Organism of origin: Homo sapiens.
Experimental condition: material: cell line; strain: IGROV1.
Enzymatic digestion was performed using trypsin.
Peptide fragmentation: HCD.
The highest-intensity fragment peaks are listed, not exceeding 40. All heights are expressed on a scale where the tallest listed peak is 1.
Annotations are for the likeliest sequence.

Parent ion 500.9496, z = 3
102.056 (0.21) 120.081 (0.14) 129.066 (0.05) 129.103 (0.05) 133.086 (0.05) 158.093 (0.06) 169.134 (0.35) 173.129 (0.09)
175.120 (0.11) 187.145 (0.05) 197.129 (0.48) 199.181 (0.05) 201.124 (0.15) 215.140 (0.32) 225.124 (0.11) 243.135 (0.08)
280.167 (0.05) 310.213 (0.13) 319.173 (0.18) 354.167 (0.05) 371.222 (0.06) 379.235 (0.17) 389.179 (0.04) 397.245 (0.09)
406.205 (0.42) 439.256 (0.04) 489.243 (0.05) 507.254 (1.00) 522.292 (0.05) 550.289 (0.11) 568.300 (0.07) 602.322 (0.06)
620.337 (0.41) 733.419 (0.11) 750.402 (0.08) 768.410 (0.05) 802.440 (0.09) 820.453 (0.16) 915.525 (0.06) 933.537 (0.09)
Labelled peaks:
  175.120 y1
  319.173 y3
  406.205 y4
  507.254 y5
  620.337 y6
  733.419 y7
  820.453 y8
  933.537 y9
  243.135 b2
  568.300 b5
  768.410 b7
  158.093 y1-NH3
  389.179 y4-NH3
  489.243 y5-H2O
  602.322 y6-H2O
  802.440 y8-H2O
  915.525 y9-H2O
  225.124 b2-H2O
  354.167 b3-H2O
  550.289 b5-H2O
  750.402 b7-H2O
  102.056 a1
  215.140 a2
  169.134 PV-CO internal
  173.129 LS-CO internal
  197.129 PV internal
  201.124 LS internal
  310.213 PVL internal
  397.245 PVLS internal
  439.256 IEPV internal
Peptide: EIEPVLSLLTSGSR (99%)
PTMs: none
Precursor mass error: +5.0 ppm
Backbone bonds with an ion: 9 of 13
Species: Homo sapiens
Stretches of unproven order: E1-I2, E3-V5, G12-S13